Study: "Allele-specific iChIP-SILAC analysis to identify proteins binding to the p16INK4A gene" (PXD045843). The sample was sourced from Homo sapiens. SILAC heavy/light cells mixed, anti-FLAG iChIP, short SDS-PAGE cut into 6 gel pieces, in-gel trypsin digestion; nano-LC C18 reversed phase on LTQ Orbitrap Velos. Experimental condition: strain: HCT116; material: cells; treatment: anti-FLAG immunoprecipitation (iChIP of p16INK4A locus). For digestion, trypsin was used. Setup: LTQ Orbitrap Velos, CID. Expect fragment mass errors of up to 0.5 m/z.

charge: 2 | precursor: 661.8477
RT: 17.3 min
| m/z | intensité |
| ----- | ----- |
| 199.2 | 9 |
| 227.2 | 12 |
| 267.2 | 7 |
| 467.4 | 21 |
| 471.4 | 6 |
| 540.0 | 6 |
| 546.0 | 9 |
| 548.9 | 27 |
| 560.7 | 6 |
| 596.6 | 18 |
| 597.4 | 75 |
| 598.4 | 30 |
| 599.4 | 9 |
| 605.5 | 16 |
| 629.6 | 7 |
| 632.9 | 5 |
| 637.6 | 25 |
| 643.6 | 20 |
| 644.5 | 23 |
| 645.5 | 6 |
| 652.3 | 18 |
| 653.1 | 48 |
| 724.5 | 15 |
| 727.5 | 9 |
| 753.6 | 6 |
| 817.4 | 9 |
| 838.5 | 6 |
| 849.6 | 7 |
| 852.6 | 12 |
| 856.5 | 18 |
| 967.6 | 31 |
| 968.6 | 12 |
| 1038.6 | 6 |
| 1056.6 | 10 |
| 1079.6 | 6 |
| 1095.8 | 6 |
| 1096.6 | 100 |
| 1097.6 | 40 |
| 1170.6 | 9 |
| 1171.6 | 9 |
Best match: IIEDQQESLNK[Label:13C(6)]
Conf.: 99%
Formula: C49[13C]6H93N15O22 | Error: -0.9 ppm | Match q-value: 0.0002 | From protein: Lupus La protein (SSB, P05455) | Protein's organism: Homo sapiens | Precursor neutral mass: 1321.681 Da
Peak assignments: 199.2: a2, 227.2: b2, 267.2: y2, 467.4: y4, 471.4: b4, 540.0: y9-18(2+), 548.9: y9(2+), 596.6: y5 or y10-18(2+), 599.4: b5, 605.5: y10(2+), 653.1: p-18(2+), 724.5: y6, 727.5: b6, 838.5: b7-18, 852.6: y7, 856.5: b7, 967.6: y8, 968.6: y8+i, 1038.6: b9-18, 1056.6: b9, 1079.6: y9-17, 1096.6: y9, 1097.6: y9+i, 1170.6: b10